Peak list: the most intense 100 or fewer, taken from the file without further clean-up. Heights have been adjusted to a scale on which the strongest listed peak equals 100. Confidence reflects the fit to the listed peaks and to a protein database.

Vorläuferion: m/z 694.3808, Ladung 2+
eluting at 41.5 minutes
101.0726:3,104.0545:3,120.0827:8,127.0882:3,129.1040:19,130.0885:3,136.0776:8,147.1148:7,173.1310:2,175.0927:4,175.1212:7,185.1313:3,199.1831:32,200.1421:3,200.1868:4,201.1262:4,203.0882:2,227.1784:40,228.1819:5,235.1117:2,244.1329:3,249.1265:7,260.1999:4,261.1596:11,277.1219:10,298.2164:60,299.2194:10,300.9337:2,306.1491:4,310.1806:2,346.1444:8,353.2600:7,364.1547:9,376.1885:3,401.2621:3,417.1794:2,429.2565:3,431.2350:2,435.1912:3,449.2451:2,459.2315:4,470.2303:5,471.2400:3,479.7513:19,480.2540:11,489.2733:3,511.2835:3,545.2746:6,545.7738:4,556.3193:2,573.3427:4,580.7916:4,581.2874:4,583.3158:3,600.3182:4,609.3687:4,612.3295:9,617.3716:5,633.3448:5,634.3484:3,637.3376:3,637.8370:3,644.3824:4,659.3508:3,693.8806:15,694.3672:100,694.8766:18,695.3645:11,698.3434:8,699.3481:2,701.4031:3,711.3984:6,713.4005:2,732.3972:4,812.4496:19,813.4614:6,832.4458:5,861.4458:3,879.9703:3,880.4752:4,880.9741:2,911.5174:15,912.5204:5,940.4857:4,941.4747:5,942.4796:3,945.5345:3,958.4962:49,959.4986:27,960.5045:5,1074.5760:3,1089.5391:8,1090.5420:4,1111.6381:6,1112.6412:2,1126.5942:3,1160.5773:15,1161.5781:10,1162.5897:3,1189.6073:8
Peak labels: 812.4496 -> y7, 911.5174 -> y8, 277.1219 -> b2, 364.1547 -> b3, 612.3295 -> y5, 346.1444 -> b3-H2O, 120.0827 -> F immonium, 249.1265 -> a2, 175.1212 -> y1, 711.3984 -> y6, 1111.6381 -> y10, 912.5204 -> y8 iso1, 459.2315 -> b4-H2O, 101.0726 -> Q immonium, 511.2835 -> y4, 659.3508 -> b6-H2O, 556.3193 -> y10²⁺, 1112.6412 -> y10 iso1
Match: FESIVTVTAQHR (near certain)
Mods: none | Calculated monoisotopic mass: 1386.7256 Da | Intensity explained: 15% | Bonds covered: 8 of 11 | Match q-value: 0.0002 | From protein: UDP-N-acetylglucosamine 2-epimerase (non-hydrolyzing) (wecB, A0AAW9K2E1) | Position in protein: 33-44 | Taxon: Carnobacterium maltaromaticum
Probable co-eluting peptide: LLAMPEDKLDNK, charge 2, m/z 693.88; its peaks: 147.1148 -> y1, 227.1784 -> b2, 261.1596 -> y2, 298.2164 -> b3, 376.1885 -> y3, 429.2565 -> b4, 489.2733 -> y4, 617.3716 -> y5, 732.3972 -> y6, 861.4458 -> y7, 958.4962 -> y8, 1089.5391 -> y9, 1126.5942 -> b10, 1160.5773 -> y10

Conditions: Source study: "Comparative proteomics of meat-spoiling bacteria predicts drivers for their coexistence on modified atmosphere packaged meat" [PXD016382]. enzyme=trypsin. Spectra were acquired by HCD fragmentation; the instrument was Q Exactive HF-X.